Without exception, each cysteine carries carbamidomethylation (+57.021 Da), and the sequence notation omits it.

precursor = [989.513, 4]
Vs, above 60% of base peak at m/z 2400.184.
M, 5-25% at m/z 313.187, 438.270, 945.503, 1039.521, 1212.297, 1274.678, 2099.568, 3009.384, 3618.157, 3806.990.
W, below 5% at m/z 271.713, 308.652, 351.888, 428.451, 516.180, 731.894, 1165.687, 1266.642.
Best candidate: AQLAVQKFADALDAIPLNLAENAGMDPIDTMTELRAK
Certainty: about even
Alternatives: none
Observed mass: 3954.023 Da
Fragment ions:
* 313.187 = b_3
* 438.270 = internal IPLN
* 1274.678 = y_11
* 2400.184 = y_22

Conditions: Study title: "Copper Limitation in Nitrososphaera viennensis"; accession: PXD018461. Taxonomy: Nitrososphaera viennensis EN76. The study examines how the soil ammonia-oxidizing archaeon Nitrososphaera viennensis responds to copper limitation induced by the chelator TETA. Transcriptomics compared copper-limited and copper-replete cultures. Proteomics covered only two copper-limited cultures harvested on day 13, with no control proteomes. Conditions of this sample: strain: EN76; material: cells; treatment: copper limitation (TETA chelator); time: 13 days; extract: TRIzol protein extract. The peptides result from digestion with trypsin. Data were collected on Q Exactive Plus. Processing: isotope clusters collapsed and converted to charge 1; other peaks left as measured.